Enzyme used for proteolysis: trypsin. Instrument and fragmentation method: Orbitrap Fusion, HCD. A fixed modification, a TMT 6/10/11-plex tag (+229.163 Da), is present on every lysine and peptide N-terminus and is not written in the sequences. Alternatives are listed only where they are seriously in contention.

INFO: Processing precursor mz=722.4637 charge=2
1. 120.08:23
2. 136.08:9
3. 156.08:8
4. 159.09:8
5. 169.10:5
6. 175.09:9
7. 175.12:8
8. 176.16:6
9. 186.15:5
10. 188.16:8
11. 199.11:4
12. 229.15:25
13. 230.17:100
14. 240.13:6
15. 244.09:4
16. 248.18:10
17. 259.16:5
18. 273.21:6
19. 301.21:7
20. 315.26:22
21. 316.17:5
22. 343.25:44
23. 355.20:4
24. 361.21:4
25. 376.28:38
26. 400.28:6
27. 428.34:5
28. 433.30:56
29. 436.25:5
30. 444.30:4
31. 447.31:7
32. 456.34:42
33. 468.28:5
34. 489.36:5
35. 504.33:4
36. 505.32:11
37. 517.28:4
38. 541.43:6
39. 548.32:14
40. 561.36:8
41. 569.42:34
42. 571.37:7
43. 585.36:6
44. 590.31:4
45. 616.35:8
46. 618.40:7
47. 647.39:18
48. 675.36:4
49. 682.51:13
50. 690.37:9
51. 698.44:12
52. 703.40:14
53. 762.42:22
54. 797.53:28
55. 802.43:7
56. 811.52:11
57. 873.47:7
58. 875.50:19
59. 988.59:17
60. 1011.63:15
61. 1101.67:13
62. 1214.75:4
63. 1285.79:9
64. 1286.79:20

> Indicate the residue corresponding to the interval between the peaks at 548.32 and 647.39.
Gap 99.07: valine (V), residue mass 99.07.

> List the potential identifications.
1. LLLIDVDGK - 99%

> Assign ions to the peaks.
230.17: tag ion, 315.26: a1, 343.25: b1, 376.28: y1, 428.34: a2, 433.30: y2, 456.34: b2, 541.43: a3, 548.32: y3, 569.42: b3, 647.39: y4, 682.51: b4, 762.42: y5, 797.53: b5, 875.50: y6, 988.59: y7, 1011.63: b7, 1101.67: y8

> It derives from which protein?
GH04176p (Sip1, Q7K5M6), residues 98 to 106.

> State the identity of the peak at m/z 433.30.
m/z: 433.30 | Ion: y2 | Description: the last 2 residues (GK), charge 1+

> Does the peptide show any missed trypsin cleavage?
None were missed.

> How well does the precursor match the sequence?
Referenced to the computed m/z of 722.4630, the error is +1.0 ppm.